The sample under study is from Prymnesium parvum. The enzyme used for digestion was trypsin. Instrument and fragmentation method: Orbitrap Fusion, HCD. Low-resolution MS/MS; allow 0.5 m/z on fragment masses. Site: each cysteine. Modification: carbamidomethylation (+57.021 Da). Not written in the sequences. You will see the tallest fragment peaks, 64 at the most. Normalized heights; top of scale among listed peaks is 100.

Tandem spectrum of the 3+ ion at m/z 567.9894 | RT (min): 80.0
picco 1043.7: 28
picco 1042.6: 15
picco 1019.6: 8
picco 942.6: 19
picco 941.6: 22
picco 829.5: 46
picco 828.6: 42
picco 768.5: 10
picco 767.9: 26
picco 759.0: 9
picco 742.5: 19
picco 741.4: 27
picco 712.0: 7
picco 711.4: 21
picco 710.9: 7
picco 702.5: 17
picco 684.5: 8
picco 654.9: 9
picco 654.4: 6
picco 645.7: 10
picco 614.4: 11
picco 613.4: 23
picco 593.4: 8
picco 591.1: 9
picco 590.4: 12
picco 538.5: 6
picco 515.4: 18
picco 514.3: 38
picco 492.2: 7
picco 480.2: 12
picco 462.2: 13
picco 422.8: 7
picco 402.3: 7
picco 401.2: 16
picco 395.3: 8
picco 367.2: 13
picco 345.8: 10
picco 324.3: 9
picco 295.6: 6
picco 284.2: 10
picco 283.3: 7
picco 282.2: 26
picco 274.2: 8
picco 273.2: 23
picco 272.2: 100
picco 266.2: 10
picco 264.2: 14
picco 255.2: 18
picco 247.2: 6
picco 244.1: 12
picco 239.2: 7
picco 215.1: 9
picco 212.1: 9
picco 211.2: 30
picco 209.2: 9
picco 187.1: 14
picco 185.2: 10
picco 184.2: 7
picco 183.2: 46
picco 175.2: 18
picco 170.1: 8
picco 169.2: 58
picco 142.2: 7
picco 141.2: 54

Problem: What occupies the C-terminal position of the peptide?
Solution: It is arginine (R).

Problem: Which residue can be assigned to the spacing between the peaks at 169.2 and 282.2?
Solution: It works out to 113.0, which fits leucine or isoleucine (L/I) (residue mass 113.1).

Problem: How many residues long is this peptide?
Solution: 17 residues in total.

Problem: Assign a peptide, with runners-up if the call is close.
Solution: APLLGAHTLSGAVLEPR
Confidence: 0.99

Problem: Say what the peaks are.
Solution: a2 141.2, b2 169.2, y1 175.2, y2-NH3 255.2, b3-H2O 264.2, y2 272.2, b3 282.2, b4 395.3, y3 401.2, y4 514.3, y4+i 515.4, y11²⁺ 590.4, y5 613.4, y5+i 614.4, y13²⁺ 654.4, y6 684.5, y14²⁺ 710.9, y7 741.4, y8 828.6, y9 941.6, y10 1042.6

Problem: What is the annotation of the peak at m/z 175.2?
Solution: The identity of the m/z 175.2 peak is y1: the last residue (R), charge 1+.

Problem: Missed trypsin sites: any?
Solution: No missed cleavages.